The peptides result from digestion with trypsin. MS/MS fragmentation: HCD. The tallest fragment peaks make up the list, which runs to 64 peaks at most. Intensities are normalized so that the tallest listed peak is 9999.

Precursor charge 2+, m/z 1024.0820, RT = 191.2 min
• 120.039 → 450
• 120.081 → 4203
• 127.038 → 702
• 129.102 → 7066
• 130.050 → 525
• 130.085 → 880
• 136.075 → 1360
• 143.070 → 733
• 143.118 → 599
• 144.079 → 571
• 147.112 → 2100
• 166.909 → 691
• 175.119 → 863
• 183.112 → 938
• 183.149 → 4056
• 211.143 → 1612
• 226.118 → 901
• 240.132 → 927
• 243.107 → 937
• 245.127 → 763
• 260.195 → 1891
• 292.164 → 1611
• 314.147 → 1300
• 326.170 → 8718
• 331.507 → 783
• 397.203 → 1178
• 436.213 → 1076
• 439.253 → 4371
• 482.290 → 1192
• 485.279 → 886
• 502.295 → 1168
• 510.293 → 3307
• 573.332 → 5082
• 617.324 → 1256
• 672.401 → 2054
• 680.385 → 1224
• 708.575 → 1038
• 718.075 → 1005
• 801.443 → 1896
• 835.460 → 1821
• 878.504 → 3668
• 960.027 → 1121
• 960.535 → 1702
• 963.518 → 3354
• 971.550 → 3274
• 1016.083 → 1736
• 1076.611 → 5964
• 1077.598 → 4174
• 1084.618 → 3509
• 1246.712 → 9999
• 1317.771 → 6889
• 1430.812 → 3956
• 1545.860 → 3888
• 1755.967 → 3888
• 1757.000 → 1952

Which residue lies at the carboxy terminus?
K (lysine).

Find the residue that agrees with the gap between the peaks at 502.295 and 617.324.
With a residue mass of 115.027, aspartate (D) matches the gap of 115.029.

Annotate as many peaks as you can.
y1 +K = 147.112, y2 +L = 260.195, y5 +ANQ = 573.332, y6 +V = 672.401, y7 +Y = 835.460, y8 +Q = 963.518, y9 +L = 1076.611, y11 +GL = 1246.712, y13 +LA = 1430.812, y16 +PID = 1755.967, y16^2+ = 878.504, y17^2+ +Y = 960.027, b2 +KY = 292.164, b4 +PI = 502.295, b5 +D = 617.324, b7 +LA = 801.443, b9 +GL = 971.550, b10 +L = 1084.618, b14 = 1545.860, y1-18 = 129.102, y1-17 = 130.085, b4-17 = 485.279, internal-PI-28 = 183.149, internal-PI = 211.143, internal-NQ = 243.107, internal-PID = 326.170, internal-PIDL = 439.253, internal-PIDLA = 510.293, immonium Y = 136.075, y17^2+ iso1 = 960.535

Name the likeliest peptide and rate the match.
- KYPIDLAGLLQYVANQLK, very high

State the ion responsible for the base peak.
m/z 1246.712 = y11; the last 11 residues (GLLQYVANQLK), charge 1+.